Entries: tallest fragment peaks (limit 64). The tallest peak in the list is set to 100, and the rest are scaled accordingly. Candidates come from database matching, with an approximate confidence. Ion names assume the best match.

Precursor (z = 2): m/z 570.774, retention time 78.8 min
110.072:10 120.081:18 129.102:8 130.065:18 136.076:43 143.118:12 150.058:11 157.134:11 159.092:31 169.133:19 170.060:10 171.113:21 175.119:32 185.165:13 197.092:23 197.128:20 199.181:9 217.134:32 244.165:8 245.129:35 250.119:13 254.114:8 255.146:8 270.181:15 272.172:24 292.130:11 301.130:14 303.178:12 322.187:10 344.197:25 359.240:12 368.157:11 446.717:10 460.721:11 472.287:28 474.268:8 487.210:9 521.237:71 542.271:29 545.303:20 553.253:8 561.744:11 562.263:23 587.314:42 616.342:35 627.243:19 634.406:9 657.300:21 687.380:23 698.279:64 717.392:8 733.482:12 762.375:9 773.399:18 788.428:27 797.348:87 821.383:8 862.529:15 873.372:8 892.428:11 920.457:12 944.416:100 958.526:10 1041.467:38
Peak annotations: {"y1 +R": 175.119, "y2 +P": 272.172, "y4 +SL": 472.287, "y5 +D": 587.314, "y6 +W": 773.399, "y9 +N[Ammonia-loss]GN": 1041.467, "y9²⁺": 521.237, "b2 +VN[Ammonia-loss]": 197.092, "b3 +G": 254.114, "b4 +N": 368.157, "y2-NH3": 255.146, "precursor-NH3²⁺": 562.263, "imm. W": 159.092}
Rank 1: VN[Ammonia-loss]GNWDSLPR 0.70 / VNGN[Ammonia-loss]WDSLPR 0.05
The peaks do not settle the modification site.
Neutral mass: 1139.533 Da

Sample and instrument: This sample is of Moorella thermoacetica ATCC 39073 origin. Recorded for this sample: strain: ATCC 39073. Proteins were cut into peptides with trypsin. Fragmentation was carried out by HCD, with Orbitrap Fusion Lumos as the instrument.